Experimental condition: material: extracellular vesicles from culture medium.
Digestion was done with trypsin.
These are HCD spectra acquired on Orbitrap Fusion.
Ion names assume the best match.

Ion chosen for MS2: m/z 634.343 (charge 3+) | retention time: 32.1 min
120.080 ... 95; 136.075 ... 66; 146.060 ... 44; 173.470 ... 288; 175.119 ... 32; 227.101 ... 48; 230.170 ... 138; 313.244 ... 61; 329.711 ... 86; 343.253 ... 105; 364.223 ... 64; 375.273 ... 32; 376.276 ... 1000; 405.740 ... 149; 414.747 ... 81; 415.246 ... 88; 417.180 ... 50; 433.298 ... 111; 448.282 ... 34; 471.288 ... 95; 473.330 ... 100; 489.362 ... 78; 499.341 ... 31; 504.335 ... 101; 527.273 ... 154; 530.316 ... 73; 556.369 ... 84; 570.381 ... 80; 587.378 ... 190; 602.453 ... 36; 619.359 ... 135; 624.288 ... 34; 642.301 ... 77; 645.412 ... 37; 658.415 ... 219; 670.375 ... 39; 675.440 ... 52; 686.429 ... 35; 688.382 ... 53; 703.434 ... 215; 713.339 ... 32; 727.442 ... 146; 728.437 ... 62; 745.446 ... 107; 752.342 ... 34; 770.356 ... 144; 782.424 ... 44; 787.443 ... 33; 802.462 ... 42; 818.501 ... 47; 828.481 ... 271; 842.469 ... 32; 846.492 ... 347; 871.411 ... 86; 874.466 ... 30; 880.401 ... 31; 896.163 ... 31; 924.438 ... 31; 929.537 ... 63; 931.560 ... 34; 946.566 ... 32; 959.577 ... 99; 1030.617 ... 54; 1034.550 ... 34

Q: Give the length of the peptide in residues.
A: The peptide is 14 residues long.

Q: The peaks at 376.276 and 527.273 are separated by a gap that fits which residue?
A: The gap equals 150.997 and corresponds to cysteine (C) with trioxidation, which has a residue mass of 150.994.

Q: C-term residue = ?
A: Lysine, symbol K.

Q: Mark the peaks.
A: 376.276 y1 | 846.492 b6 | 828.481 b6-H2O | 658.415 b4 | 587.378 b3 | 527.273 y2 | 727.442 b5-H2O | 770.356 y5 | 230.170 whole tag | 745.446 b5 | 343.253 b1 | 959.577 b7 | 120.080 F immonium | 871.411 y6 | 642.301 y3 | 1030.617 b8 | 818.501 a6 | 624.288 y3-H2O | 752.342 y5-H2O | 713.339 y4 | 924.438 y7-H2O

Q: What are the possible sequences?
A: (+229.16)-LPFASTLATGADC(+47.98)K(+229.16) - probable, 90%

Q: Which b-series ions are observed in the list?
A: b1, b3, b4, b5, b6, b7 and b8.

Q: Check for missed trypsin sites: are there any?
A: It has none.

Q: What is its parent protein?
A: Uncharacterized protein (CHLRE_18g750047v5, A0A2K3CNK7), residues 3928 to 3941 (not unique: other genes encoding it, 1).

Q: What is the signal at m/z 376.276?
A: The signal at m/z 376.276 corresponds to y1, namely the last residue (K), charge 1+.